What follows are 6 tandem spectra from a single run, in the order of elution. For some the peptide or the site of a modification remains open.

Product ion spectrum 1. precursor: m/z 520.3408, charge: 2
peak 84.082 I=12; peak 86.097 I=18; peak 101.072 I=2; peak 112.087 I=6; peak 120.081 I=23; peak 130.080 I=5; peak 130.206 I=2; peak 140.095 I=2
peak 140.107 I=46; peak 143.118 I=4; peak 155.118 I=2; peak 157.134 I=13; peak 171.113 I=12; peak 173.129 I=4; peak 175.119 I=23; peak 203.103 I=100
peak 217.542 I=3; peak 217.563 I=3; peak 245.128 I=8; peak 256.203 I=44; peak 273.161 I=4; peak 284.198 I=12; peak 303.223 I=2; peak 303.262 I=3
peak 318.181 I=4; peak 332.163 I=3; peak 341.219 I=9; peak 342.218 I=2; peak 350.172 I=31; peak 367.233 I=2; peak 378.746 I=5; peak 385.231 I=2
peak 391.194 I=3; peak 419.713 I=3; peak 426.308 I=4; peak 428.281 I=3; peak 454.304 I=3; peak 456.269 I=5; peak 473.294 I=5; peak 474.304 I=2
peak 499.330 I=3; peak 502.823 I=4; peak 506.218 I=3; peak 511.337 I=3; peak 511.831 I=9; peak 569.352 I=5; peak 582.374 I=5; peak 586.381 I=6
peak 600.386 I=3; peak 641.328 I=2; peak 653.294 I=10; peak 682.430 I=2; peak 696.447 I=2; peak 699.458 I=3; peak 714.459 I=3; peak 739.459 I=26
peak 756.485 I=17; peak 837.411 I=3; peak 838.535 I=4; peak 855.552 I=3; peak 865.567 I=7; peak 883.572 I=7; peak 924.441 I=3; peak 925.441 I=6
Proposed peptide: K(prop)VGLIAARR
Conf.: 85%
Matched intensity: 41%; Cleavages seen: 6 of 8; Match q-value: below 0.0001; Protein's organism: Homo sapiens; Neutral mass: 1038.667 Da
Ion assignments: a(2) = 256.203 | y(7)-17 = 739.459 | y(1) = 175.119 | imm L/I = 86.097 | y(7) = 756.485 | a(1) = 157.134 | b(2) = 284.198 | precursor-17^2 = 511.831 | b(3) = 341.219 | b(8) = 865.567 | y(5) = 586.381 | imm R-17 = 112.087 | y(7)^2 = 378.746 | y(4)-17 = 456.269 | y(4) = 473.294 | y(5)-17 = 569.352 | y(8)-17 = 838.535 | a(4) = 426.308 | y(6) = 699.458 | precursor-18^2 = 511.337 | b(4) = 454.304 | y(8)^2 = 428.281 | y(8) = 855.552 | y(3)-17 = 385.231 | y(6)-17 = 682.430

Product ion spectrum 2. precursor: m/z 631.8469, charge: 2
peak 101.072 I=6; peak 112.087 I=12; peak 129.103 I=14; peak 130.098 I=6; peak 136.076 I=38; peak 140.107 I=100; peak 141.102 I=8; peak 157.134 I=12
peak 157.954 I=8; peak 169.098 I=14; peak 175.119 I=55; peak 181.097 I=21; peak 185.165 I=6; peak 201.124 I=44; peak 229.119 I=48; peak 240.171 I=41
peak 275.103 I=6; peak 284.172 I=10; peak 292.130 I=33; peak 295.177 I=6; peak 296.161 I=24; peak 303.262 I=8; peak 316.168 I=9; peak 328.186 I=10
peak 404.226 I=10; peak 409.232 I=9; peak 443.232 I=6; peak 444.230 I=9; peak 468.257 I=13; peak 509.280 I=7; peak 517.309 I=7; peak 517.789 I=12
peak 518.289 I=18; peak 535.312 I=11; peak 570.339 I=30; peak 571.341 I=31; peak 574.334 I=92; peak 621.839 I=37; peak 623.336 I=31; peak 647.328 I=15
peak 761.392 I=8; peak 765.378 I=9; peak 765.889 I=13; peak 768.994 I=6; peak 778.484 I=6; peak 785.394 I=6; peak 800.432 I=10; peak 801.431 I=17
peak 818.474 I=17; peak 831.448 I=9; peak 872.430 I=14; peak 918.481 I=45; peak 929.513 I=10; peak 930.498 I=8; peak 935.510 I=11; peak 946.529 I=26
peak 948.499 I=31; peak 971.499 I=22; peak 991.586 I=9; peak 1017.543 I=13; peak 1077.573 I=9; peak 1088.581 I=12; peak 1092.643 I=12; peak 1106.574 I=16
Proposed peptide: DLVSK(prop)EGFRR
Conf.: 90%
Matched intensity: 38%; Cleavages seen: 6 of 9; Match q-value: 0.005; Protein's organism: Homo sapiens; Neutral mass: 1261.679 Da
Ion assignments: y(9)^2 = 574.334 | y(1) = 175.119 | b(2) = 229.119 | y(7)-17 = 918.481 | a(2) = 201.124 | precursor-17^2 = 623.336 | y(4)-17 = 518.289 | y(5)-17 = 647.328 | y(8)-17 = 1017.543 | y(7)^2 = 468.257 | y(8)^2 = 517.789 | b(9) = 1088.581 | imm R-17 = 112.087 | y(4) = 535.312 | y(7) = 935.510 | b(3) = 328.186 | y(6)-17 = 831.448 | y(8)-17^2 = 509.280 | b(7) = 785.394

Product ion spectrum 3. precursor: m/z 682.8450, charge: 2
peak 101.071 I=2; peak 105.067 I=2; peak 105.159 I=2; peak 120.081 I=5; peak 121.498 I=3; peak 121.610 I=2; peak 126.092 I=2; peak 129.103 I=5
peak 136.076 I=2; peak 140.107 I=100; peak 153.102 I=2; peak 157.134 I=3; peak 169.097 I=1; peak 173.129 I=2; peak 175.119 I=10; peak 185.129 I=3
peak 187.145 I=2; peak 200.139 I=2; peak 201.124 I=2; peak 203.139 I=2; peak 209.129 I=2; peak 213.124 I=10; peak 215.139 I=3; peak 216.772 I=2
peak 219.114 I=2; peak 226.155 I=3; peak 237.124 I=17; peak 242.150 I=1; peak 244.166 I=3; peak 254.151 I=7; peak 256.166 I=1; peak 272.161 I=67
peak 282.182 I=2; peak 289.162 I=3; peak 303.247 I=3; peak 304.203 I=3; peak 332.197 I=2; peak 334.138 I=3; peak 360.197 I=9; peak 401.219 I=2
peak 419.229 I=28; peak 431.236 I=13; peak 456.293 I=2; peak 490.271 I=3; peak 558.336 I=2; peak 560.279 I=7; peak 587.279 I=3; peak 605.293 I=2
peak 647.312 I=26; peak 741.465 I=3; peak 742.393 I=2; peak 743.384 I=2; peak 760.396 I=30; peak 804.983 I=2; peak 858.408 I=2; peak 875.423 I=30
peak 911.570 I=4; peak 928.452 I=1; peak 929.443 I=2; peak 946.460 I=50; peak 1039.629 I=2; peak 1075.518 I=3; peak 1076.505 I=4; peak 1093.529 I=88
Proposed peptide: SK(prop)FADLSEAANR
Conf.: 90%
Matched intensity: 66%; Cleavages seen: 10 of 11; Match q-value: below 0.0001; Protein's organism: Homo sapiens; Neutral mass: 1363.675 Da
Ion assignments: y(10) = 1093.529 | b(2) = 272.161 | y(9) = 946.460 | y(8) = 875.423 | y(7) = 760.396 | b(3) = 419.229 | y(6) = 647.312 | y(4) = 431.236 | y(1) = 175.119 | y(3) = 360.197 | y(5) = 560.279 | b(2)-18 = 254.151 | imm F = 120.081 | y(2) = 289.162 | int(FAD) = 334.138 | b(5)-18 = 587.279 | a(2) = 244.166 | b(4) = 490.271 | int(K(prop)F-28) = 304.203 | y(10)-18 = 1075.518 | b(5) = 605.293 | b(3)-18 = 401.219 | int(K(prop)F) = 332.197 | int(LS-28) = 173.129 | int(LS) = 201.124 | int(FA) = 219.114 | y(9)-18 = 928.452

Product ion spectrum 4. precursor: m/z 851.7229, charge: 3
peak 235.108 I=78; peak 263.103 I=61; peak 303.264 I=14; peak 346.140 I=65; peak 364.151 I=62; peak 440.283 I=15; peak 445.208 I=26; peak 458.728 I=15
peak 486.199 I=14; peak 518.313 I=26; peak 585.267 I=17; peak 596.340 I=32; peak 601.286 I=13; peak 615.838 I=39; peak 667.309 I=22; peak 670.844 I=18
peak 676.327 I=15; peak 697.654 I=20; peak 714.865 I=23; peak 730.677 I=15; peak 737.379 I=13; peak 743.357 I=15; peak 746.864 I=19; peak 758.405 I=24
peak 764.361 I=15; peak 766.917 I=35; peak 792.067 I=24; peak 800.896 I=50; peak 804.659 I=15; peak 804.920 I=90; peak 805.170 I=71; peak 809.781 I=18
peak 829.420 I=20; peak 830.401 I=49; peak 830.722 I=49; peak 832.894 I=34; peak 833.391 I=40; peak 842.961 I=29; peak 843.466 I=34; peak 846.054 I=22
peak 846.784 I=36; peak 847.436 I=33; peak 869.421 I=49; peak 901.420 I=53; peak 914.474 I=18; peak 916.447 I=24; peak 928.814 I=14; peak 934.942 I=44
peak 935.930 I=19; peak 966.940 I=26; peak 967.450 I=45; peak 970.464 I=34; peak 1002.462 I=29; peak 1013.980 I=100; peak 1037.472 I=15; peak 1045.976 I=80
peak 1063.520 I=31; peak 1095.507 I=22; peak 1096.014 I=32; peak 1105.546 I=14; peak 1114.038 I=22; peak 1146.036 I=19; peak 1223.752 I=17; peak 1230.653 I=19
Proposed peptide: DFTVSAMHGDM(ox)DQK(prop)ERDVIMR
Conf.: 85%
Matched intensity: 57%; Cleavages seen: 10 of 20; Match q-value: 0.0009; Protein's organism: Homo sapiens; Neutral mass: 2552.147 Da
Ion assignments: y(17)-64^2 = 1013.980 | y(17)^2 = 1045.976 | a(2) = 235.108 | b(3)-18 = 346.140 | b(3) = 364.151 | b(2) = 263.103 | y(14)^2 = 901.420 | y(13)-64^2 = 800.896 | y(14)-64^2 = 869.421 | y(15)^2 isotope = 967.450 | y(15)-64^2 = 934.942 | y(13)^2 isotope = 833.391 | y(9)^2 = 615.838 | y(16)-64^2 = 970.464 | y(13)^2 = 832.894 | y(18)^2 isotope = 1096.014 | y(16)^2 = 1002.462 | y(15)^2 = 966.940 | b(4)-18 = 445.208 | y(4) = 518.313 | y(11)-64^2 = 714.865 | precursor-17^3 = 846.054 | y(19)-64^2 = 1114.038 | y(18)^2 = 1095.507 | y(11)^2 = 746.864 | y(19)^2 = 1146.036 | y(9) = 1230.653 | y(19)^3 = 764.361 | y(18)^3 = 730.677 | y(17)-17^2 = 1037.472

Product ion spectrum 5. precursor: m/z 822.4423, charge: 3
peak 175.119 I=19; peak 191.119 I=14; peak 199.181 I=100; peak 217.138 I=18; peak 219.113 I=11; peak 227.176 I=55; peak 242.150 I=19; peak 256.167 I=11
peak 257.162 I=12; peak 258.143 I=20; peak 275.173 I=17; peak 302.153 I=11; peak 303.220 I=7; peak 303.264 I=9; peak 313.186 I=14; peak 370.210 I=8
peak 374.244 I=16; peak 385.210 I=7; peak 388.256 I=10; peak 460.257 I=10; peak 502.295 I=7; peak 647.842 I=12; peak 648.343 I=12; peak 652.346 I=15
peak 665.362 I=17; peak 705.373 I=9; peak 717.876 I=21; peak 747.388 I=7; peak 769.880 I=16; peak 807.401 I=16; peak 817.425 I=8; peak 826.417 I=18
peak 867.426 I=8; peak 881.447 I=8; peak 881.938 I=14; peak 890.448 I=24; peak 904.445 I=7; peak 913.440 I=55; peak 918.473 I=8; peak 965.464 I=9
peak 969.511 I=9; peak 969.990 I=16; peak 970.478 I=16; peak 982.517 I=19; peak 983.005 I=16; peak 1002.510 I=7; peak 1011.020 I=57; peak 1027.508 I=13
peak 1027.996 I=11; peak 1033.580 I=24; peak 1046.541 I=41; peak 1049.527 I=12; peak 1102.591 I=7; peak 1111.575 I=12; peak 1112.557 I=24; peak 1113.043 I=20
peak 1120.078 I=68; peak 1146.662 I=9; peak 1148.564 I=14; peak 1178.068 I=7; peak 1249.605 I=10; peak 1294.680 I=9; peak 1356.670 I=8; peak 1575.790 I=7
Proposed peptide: LIFAGK(prop)QLEDGRTLSDYNIQK
Conf.: 90%
Matched intensity: 59%; Cleavages seen: 12 of 20; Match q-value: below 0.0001; Neutral mass: 2464.305 Da
Ion assignments: a(2) = 199.181 | y(19)^2 = 1120.078 | y(17)^2 = 1011.020 | b(2) = 227.176 | y(18)^2 = 1046.541 | y(15)^2 = 890.448 | y(2)-17 = 258.143 | int(GK(prop)) = 242.150 | b(17)^2 = 982.517 | y(14)^2 = 826.417 | y(5) = 665.362 | y(2) = 275.173 | b(3) = 374.244 | y(13)^2 = 769.880 | int(FA-28) = 191.119 | y(15)-17^2 = 881.938 | int(K(prop)Q) = 313.186 | y(5)-17 = 648.343 | y(19)-17^2 = 1111.575 | y(11)^2 = 647.842 | y(2)-18 = 257.162 | int(FA) = 219.113 | int(FAGK(prop)) = 460.257 | y(3) = 388.256 | y(11) = 1294.680 | y(14)-18^2 = 817.425 | y(15)-18^2 = 881.447 | y(7) = 867.426 | int(GK(prop)Q) = 370.210 | y(17)-17^2 = 1002.510

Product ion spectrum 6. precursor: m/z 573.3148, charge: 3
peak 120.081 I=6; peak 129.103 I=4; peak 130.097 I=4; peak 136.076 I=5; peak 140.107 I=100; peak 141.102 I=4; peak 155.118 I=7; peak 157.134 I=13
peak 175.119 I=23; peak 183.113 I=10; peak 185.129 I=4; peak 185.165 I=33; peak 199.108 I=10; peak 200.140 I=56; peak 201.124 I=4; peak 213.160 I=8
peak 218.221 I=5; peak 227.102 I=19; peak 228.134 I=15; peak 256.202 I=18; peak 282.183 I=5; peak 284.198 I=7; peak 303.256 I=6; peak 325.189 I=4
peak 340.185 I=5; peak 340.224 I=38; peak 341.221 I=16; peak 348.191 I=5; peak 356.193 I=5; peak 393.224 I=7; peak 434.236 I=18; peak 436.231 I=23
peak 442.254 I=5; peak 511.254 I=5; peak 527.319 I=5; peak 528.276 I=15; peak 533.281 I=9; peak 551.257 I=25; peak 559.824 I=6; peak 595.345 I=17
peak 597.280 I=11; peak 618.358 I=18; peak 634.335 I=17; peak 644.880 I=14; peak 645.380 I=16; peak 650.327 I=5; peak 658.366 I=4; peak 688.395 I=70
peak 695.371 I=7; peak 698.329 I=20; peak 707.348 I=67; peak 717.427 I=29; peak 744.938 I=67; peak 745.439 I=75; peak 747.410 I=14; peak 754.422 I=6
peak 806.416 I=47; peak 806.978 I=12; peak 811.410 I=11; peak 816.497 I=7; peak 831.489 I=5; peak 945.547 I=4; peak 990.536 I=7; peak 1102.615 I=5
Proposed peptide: VIPELNGK(prop)LTGM(ox)AFR
Conf.: 40%
Neutral mass: 1716.923 Da
Ion assignments: a(2) = 185.165 | y(1) = 175.119 | y(6) = 698.329 | y(6)-64 = 634.335 | y(7)-64 = 747.410 | y(5) = 597.280 | y(7) = 811.410 | y(5)-64 = 533.281 | b(2) = 213.160 | y(3) = 393.224 | imm F = 120.081

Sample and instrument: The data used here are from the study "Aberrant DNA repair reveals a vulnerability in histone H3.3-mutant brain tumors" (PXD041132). Taxon: Homo sapiens. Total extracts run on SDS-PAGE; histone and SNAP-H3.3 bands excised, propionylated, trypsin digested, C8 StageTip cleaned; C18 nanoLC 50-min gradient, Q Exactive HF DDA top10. Sample conditions: strain: U2OS; material: cells (histone gel bands from total extract). The peptides come from proteins digested with trypsin. Instrument: Q Exactive HF (fragmentation by HCD).